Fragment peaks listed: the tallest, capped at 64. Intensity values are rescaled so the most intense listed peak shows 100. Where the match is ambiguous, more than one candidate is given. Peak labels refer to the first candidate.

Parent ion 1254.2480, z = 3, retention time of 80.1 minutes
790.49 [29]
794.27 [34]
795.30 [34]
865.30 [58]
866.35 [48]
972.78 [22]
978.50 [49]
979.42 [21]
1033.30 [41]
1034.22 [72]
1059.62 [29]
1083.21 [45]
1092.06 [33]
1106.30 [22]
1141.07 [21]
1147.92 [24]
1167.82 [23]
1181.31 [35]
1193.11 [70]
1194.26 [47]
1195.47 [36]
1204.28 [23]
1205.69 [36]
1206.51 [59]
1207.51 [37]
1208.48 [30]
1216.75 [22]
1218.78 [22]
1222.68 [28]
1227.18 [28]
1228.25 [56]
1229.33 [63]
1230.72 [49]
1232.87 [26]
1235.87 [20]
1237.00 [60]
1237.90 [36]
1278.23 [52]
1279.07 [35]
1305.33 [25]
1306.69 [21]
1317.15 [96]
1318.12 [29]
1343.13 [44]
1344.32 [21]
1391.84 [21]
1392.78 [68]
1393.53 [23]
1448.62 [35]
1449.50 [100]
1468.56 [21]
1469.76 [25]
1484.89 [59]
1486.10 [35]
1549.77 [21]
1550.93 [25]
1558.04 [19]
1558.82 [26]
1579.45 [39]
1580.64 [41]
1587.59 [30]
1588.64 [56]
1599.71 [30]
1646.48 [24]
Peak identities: 794.27 [y7]; 865.30 [y8]; 978.50 [y9]; 1206.51 [y11]; 1468.56 [y13]; 1579.45 [b14]; 790.49 [b14^2]; 1033.30 [b18^2]; 1228.25 [b21^2]; 1278.23 [b22^2]; 1391.84 [b24^2]; 1448.62 [b25^2]; 1558.04 [b27^2]; 1205.69 [b32^3]; 979.42 [y9+i]; 1207.51 [y11+i]; 1580.64 [b14+i]
First choice: LC(+57.02)HMTLSHDNTGPDPSWDVEYVEVIAFTDNAVK - 0.90
Matched intensity: 27% | Cleavages seen: 10 of 32 | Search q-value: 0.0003 | Neutral mass: 3759.722 Da | Order taken from the database: L1-D14, P15-D18, V19-E20, E23-V24, T28-V32

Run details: Digested with trypsin. Fragmentation used: CID. Low-resolution MS/MS; allow 0.5 m/z on fragment masses.